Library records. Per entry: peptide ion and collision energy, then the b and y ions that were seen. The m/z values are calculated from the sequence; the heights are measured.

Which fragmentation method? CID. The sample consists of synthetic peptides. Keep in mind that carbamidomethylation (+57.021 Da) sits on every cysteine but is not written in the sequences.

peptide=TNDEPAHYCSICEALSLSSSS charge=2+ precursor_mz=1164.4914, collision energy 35
331.12  1 <b3>
367.15  5 <y4>
460.17  5 <b4>
480.23  8 <y5>
557.22  5 <b5>
567.26  27 <y6>
588.22  4 <b10^2+>
628.26  2 <b6>
644.77  5 <b11^2+>
680.35  10 <y7>
724.78  3 <b12^2+>
751.38  8 <y8>
765.32  8 <b7>
789.30  7 <b13^2+>
850.87  12 <y15^2+>
880.43  17 <y9>
881.36  28 <b15^2+>
886.38  8 <y16^2+>
924.88  22 <b16^2+>
928.38  17 <b8>
934.91  15 <y17^2+>
981.42  47 <b17^2+>
999.43  11 <y18^2+>
1024.94  30 <b18^2+>
1040.46  33 <y10>
1056.95  11 <y19^2+>
1068.45  25 <b19^2+>
1088.41  24 <b9>
1111.97  34 <b20^2+>
1113.97  10 <y20^2+>
1175.44  4 <b10>
1240.57  6 <y12>
1288.53  55 <b11>
1400.60  5 <y13>
1448.56  13 <b12>
1577.60  27 <b13>
1648.64  35 <b14>
1700.73  7 <y15>
1761.72  100 <b15>
1771.76  2 <y16>
1848.75  25 <b16>
1868.82  12 <y17>
1961.84  9 <b17>

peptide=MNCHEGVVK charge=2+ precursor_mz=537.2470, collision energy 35
246.09  31 <b2>
246.18  31 <y2>
266.16  1 <y5^2+>
272.09  2 <b4^2+>
334.69  4 <y6^2+>
345.25  2 <y3>
365.13  1 <b6^2+>
402.27  29 <y4>
406.12  27 <b3>
414.66  39 <b7^2+>
414.71  39 <y7^2+>
464.19  3 <b8^2+>
471.73  71 <y8^2+>
531.31  23 <y5>
543.18  1 <b4>
668.37  49 <y6>
672.22  22 <b5>
729.24  3 <b6>
828.31  100 <b7>
828.40  100 <y7>
927.38  68 <b8>
942.45  16 <y8>

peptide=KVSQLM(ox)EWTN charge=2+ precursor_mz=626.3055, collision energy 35
228.17  9 <b2>
234.11  39 <y2>
315.20  9 <b3>
352.19  3 <b6^2+>
420.19  17 <y3>
443.26  14 <b4>
549.23  53 <y4>
556.35  41 <b5>
560.28  68 <b9^2+>
696.27  31 <y5>
703.38  50 <b6>
809.35  35 <y6>
832.42  49 <b7>
937.41  13 <y7>
1018.50  100 <b8>
1024.44  28 <y8>
1119.55  83 <b9>
1123.51  7 <y9>

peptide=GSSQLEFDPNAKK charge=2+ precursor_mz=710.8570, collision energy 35
232.09  1 <b3>
275.21  2 <y2>
346.24  2 <y3>
360.15  1 <b4>
410.22  2 <y7^2+>
460.29  1 <y4>
473.24  5 <b5>
531.28  2 <y9^2+>
557.34  100 <y5>
595.31  4 <y10^2+>
602.28  6 <b6>
637.80  1 <b12^2+>
638.83  15 <y11^2+>
672.37  15 <y6>
682.35  9 <y12^2+>
749.35  4 <b7>
819.44  31 <y7>
864.37  29 <b8>
948.48  43 <y8>
961.43  1 <b9>
1061.56  20 <y9>
1075.47  1 <b10>
1146.51  4 <b11>
1189.62  1 <y10>
1274.60  4 <b12>
1276.65  1 <y11>

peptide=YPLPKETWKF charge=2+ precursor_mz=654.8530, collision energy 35
261.12  20 <b2>
294.18  9 <y2>
300.18  1 <b5^2+>
374.21  25 <b3>
415.23  1 <b7^2+>
419.73  2 <y6^2+>
468.25  7 <y7^2+>
471.26  6 <b4>
480.26  4 <y3>
508.27  5 <b8^2+>
524.79  31 <y8^2+>
572.31  100 <b9^2+>
573.32  57 <y9^2+>
581.31  22 <y4>
599.36  4 <b5>
710.35  6 <y5>
728.40  4 <b6>
829.45  5 <b7>
838.45  2 <y6>
935.50  71 <y7>
1015.52  28 <b8>
1048.58  14 <y8>
1143.62  3 <b9>
1145.64  1 <y9>

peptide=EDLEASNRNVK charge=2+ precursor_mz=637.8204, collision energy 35
245.08  4 <b2>
246.18  2 <y2>
358.16  3 <b3>
359.20  1 <y6^2+>
360.22  2 <y3>
394.72  9 <y7^2+>
458.21  1 <b8^2+>
459.24  7 <y8^2+>
487.20  3 <b4>
515.79  100 <y9^2+>
558.24  1 <b5>
564.77  4 <b10^2+>
573.30  11 <y10^2+>
630.37  7 <y5>
645.27  1 <b6>
717.40  16 <y6>
759.32  1 <b7>
788.44  25 <y7>
915.42  3 <b8>
917.48  8 <y8>
1029.46  6 <b9>
1030.56  4 <y9>
1128.53  17 <b10>
1145.59  1 <y10>

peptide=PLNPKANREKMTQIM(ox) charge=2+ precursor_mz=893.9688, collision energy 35
279.14  2 <y2>
325.19  17 <b3>
368.21  1 <b7^2+>
407.20  2 <y3>
422.24  1 <b4>
446.26  1 <b8^2+>
448.71  1 <y7^2+>
508.24  4 <y4>
526.77  2 <y8^2+>
550.33  4 <b5>
574.83  6 <b10^2+>
619.30  1 <y10^2+>
621.37  4 <b6>
639.28  6 <y5>
640.35  6 <b11^2+>
683.35  13 <y11^2+>
690.87  8 <b12^2+>
731.88  19 <y12^2+>
735.41  3 <b7>
754.90  32 <b13^2+>
767.38  8 <y6>
788.90  20 <y13^2+>
811.45  100 <b14^2+>
845.44  6 <y14^2+>
896.42  1 <y7>
1020.56  11 <b9>
1052.52  4 <y8>
1148.65  22 <b10>
1166.57  7 <y9>
1237.60  9 <y10>
1279.69  7 <b11>
1365.70  2 <y11>
1380.74  3 <b12>
1462.75  15 <y12>
1508.80  2 <b13>
1576.79  1 <y13>
1621.88  1 <b14>

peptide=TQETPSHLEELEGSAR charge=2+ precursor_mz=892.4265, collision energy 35
333.19  1 <y3>
359.16  5 <b3>
390.21  17 <y4>
445.71  1 <y8^2+>
460.20  6 <b4>
502.26  1 <y9^2+>
512.24  1 <b9^2+>
519.25  10 <y5>
557.26  1 <b5>
570.79  8 <y10^2+>
576.76  1 <b10^2+>
614.30  6 <y11^2+>
632.34  19 <y6>
633.30  4 <b11^2+>
644.29  1 <b6>
662.83  29 <y12^2+>
697.83  1 <b12^2+>
713.35  41 <y13^2+>
726.34  1 <b13^2+>
761.38  22 <y7>
769.85  2 <b14^2+>
777.87  9 <y14^2+>
781.35  8 <b7>
805.37  1 <b15^2+>
841.90  2 <y15^2+>
890.42  1 <y8>
894.43  1 <b8>
1003.51  37 <y9>
1023.47  8 <b9>
1140.56  18 <y10>
1152.52  10 <b10>
1227.60  11 <y11>
1265.60  6 <b11>
1324.65  100 <y12>
1394.64  13 <b12>
1425.70  13 <y13>
1451.66  2 <b13>
1538.70  1 <b14>
1554.74  10 <y14>
1609.73  1 <b15>

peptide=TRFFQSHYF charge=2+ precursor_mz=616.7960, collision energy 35
258.16  2 <b2>
277.12  1 <y4^2+>
329.15  16 <y2>
340.68  1 <b5^2+>
341.15  1 <y5^2+>
384.20  1 <b6^2+>
405.22  1 <b3>
414.69  1 <y6^2+>
452.72  77 <b7^2+>
466.21  5 <y3>
488.22  1 <y7^2+>
534.26  100 <b8^2+>
552.29  5 <b4>
553.24  7 <y4>
566.27  1 <y8^2+>
680.35  19 <b5>
681.30  6 <y5>
767.38  21 <b6>
828.37  1 <y6>
904.44  47 <b7>
975.44  4 <y7>
1067.51  1 <b8>
1131.54  1 <y8>

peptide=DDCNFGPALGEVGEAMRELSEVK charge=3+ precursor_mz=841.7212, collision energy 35
246.18  1 <y2>
288.17  1 <y5^2+>
375.22  1 <y3>
391.09  2 <b3>
462.26  1 <y4>
496.27  1 <y8^2+>
505.13  2 <b4>
531.78  1 <y9^2+>
575.34  1 <y5>
596.31  1 <y10^2+>
624.82  3 <y11^2+>
652.20  18 <b5>
674.35  3 <y12^2+>
704.38  1 <y6>
709.22  3 <b6>
767.38  8 <y14^2+>
806.28  3 <b7>
823.92  13 <y15^2+>
859.44  2 <y16^2+>
860.48  2 <y7>
877.31  2 <b8>
907.97  28 <y17^2+>
910.39  6 <b17^2+>
936.48  100 <y18^2+>
974.91  1 <b18^2+>
990.40  3 <b9>
991.52  3 <y8>
1010.01  17 <y19^2+>
1031.45  5 <b19^2+>
1067.04  23 <y20^2+>
1074.97  1 <b20^2+>
1176.46  1 <b11>
1191.60  1 <y10>
1248.63  1 <y11>
1275.53  1 <b12>
1332.55  1 <b13>
1347.69  1 <y12>
1663.67  1 <b16>

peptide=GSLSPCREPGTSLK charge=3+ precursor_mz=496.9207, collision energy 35
145.06  1 <b2>
147.11  1 <y1>
174.12  1 <y3^2+>
224.64  1 <y4^2+>
253.15  1 <y5^2+>
258.14  2 <b3>
260.20  1 <y2>
301.68  4 <y6^2+>
345.18  12 <b4>
347.23  1 <y3>
379.68  1 <b7^2+>
442.23  1 <b5>
444.21  8 <b8^2+>
444.25  8 <y8^2+>
448.28  1 <y4>
492.73  1 <b9^2+>
505.30  1 <y5>
521.24  1 <b10^2+>
524.27  1 <y9^2+>
571.77  1 <b11^2+>
572.79  51 <y10^2+>
602.26  7 <b6>
602.35  7 <y6>
615.28  1 <b12^2+>
616.31  100 <y11^2+>
671.82  1 <b13^2+>
672.85  43 <y12^2+>
716.37  1 <y13^2+>
731.39  1 <y7>
758.36  1 <b7>
887.40  1 <b8>
887.49  1 <y8>

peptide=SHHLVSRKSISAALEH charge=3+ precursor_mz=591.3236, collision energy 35
181.58  1 <b3^2+>
225.10  16 <b2>
235.12  1 <y4^2+>
285.12  2 <y2>
314.16  1 <y6^2+>
331.17  1 <b6^2+>
362.16  6 <b3>
398.20  2 <y3>
409.23  2 <b7^2+>
414.22  1 <y8^2+>
469.24  3 <y4>
473.27  8 <b8^2+>
475.24  7 <b4>
478.26  5 <y9^2+>
516.79  26 <b9^2+>
540.28  4 <y5>
556.31  4 <y10^2+>
573.33  12 <b10^2+>
574.31  52 <b5>
599.83  2 <y11^2+>
616.85  2 <b11^2+>
627.31  5 <y6>
649.36  14 <y12^2+>
652.37  4 <b12^2+>
661.34  2 <b6>
687.88  5 <b13^2+>
705.91  32 <y13^2+>
740.39  3 <y7>
744.43  5 <b14^2+>
774.44  100 <y14^2+>
808.95  50 <b15^2+>
817.44  4 <b7>
827.43  5 <y8>
945.54  1 <b8>
955.52  2 <y9>
1032.57  1 <b9>
1111.62  1 <y10>
1145.65  1 <b10>
1198.65  1 <y11>
1297.72  1 <y12>
1410.81  1 <y13>